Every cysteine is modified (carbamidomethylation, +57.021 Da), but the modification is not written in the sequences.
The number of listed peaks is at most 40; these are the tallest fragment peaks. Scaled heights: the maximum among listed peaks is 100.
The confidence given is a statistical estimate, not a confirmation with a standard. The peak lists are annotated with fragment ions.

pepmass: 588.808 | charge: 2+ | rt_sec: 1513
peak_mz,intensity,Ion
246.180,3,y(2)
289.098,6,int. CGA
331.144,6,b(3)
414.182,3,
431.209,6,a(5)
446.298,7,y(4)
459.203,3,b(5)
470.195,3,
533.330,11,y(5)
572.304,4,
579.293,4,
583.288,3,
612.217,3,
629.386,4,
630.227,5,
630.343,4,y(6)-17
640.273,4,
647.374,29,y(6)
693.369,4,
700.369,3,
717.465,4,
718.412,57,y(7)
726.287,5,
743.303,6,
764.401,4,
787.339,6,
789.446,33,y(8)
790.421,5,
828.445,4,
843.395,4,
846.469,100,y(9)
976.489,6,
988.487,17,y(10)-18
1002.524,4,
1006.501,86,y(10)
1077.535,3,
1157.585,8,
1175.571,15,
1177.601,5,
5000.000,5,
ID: GLCGAANSSIVK (99%)
Molecular formula: C48H85N15O17S | Theoretical neutral mass: 1175.5969 Da | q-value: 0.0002 | Measured neutral mass: 1175.601 Da | Order taken from the database: G1-L2, S9-I10, V11-K12

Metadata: Source species: Adineta vaga. Sample details: material: whole animal soluble protein extract. The enzyme used for digestion was trypsin. The mass spectrometer used for acquisition was timsTOF Pro.